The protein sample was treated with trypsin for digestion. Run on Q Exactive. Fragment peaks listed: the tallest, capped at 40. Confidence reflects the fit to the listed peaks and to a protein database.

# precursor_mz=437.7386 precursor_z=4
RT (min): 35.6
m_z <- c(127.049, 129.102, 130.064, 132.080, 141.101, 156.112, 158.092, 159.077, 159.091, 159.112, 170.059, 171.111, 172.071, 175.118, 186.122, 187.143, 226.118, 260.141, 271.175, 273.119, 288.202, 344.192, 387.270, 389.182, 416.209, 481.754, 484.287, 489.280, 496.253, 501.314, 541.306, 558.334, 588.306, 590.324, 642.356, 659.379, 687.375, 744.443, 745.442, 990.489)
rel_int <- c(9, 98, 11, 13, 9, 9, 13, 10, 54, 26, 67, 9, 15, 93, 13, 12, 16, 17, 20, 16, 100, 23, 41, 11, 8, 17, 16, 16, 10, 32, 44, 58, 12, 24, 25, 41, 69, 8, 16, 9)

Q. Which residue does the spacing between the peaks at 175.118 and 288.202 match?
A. Taking the difference yields 113.084, in agreement with leucine or isoleucine (L/I), residue mass 113.084.

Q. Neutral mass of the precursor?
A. From (m/z − 1.00728) × 4 we get 1746.925 Da.

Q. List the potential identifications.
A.
  MKEGKDTISVTGNVLR (firm, 98%)

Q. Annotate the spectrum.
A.
288.202  y2+
175.118  y1+
558.334  y5+
541.306  y5-NH3+
387.270  y3+
659.379  y6+
501.314  y4+
642.356  y6-NH3+
271.175  y2-NH3+
260.141  b2+
484.287  y4-NH3+
273.119  internal TGN
172.071  internal GN
158.092  y1-NH3+
186.122  internal GK
389.182  b3+
159.077  internal TG
990.489  b9+

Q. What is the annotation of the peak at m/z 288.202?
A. The peak at m/z 288.202 is y2+: the last 2 residues (LR), charge 1+.

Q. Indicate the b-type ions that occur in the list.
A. b2, b3 and b9.

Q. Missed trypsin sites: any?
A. After K2 and K5; 2 in total.

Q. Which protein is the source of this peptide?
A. Isocitrate dehydrogenase [NADP] (idh, A0A0K2G8E9), residues 533 to 548.